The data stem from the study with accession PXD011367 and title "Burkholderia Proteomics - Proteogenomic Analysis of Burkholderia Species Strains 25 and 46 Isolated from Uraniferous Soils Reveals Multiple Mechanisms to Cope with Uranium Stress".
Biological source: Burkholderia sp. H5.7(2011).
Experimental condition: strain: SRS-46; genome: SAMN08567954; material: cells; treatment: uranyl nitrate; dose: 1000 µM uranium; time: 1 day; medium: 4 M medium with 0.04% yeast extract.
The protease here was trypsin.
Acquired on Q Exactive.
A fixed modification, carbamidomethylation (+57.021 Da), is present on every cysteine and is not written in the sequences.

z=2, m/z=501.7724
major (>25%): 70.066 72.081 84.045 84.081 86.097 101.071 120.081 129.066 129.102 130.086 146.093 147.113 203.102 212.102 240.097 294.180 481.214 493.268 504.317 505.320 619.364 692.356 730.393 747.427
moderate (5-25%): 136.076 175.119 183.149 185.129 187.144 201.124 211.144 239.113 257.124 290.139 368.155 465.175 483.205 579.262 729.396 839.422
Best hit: QQQNPLFK [99%]
Elemental formula: C45H71N13O13
Theoretical neutral mass: 1001.5294 Da
Precursor mass error: +0.8 ppm
Share of listed intensity explained: 70%
Cleavages seen: 4 of 7
Residues whose order the peaks leave open: Q3-N4, P5-L6
What each peak is: y1 (147.113), y2 (294.180), y4 (504.317), b2 (257.124), y1-H2O (129.102), y1-NH3 (130.086), y6-NH3 (729.396), b2-H2O (239.113), b2-NH3 (240.097), b3-NH3 (368.155), b4-H2O (481.214), b5-NH3 (579.262), a1 (101.071), p-NH3^2 (493.268), internal PL-CO (183.149), internal PL (211.144), internal NP (212.102), imm(P) (70.066), imm(Q-NH3) (84.045), imm(K-NH3) (84.081), imm(L/I) (86.097), imm(F) (120.081)